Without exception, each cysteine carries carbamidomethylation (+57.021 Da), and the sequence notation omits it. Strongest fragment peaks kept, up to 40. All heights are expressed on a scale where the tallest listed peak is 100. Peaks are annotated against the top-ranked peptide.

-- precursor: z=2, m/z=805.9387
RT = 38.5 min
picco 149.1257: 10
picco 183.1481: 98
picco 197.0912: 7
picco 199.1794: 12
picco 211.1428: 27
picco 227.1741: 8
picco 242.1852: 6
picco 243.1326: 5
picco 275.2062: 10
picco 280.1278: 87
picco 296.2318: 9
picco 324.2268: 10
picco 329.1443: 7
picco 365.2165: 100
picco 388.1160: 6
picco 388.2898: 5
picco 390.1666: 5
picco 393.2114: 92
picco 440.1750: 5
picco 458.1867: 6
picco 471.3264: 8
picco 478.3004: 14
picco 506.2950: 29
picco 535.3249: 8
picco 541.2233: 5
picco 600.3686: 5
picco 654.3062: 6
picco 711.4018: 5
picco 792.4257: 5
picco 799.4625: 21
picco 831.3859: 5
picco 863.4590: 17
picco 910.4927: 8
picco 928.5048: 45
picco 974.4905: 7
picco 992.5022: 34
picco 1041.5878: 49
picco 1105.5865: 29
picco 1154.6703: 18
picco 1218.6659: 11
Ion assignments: 275.2062 (y2), 388.2898 (y3), 535.3249 (y4), 792.4257 (y6), 863.4590 (y7), 992.5022 (y8), 1105.5865 (y9), 1218.6659 (y10), 280.1278 (b3), 393.2114 (b4), 506.2950 (b5), 471.3264 (y4-64), 600.3686 (y5-64), 799.4625 (y7-64), 928.5048 (y8-64), 974.4905 (y8-18), 1041.5878 (y9-64), 1154.6703 (y10-64), 365.2165 (a4), 478.3004 (a5), 324.2268 (internal-PII), 329.1443 (internal-EAQ), 390.1666 (internal-EM(+15.99)L), 458.1867 (internal-EAQE)
Putative IDs:
- (-17.03)-QAPIIIEAQEM(+15.99)LKK, probability 99%
Formula: C72H123N17O22S
Theoretical neutral mass: 1609.8749 Da
Error: -7.5 ppm
Intensity explained: 74%
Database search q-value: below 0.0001

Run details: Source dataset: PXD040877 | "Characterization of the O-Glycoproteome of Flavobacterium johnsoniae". Source organism: Flavobacterium johnsoniae UW101. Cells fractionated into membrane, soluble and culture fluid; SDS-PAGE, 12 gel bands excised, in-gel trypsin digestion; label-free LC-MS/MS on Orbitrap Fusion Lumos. Recorded for this sample: strain: UW101; material: soluble fraction; extract: SDS-PAGE gel bands, trypsin digest. Digestion: trypsin. Spectrometer: Orbitrap Fusion Lumos.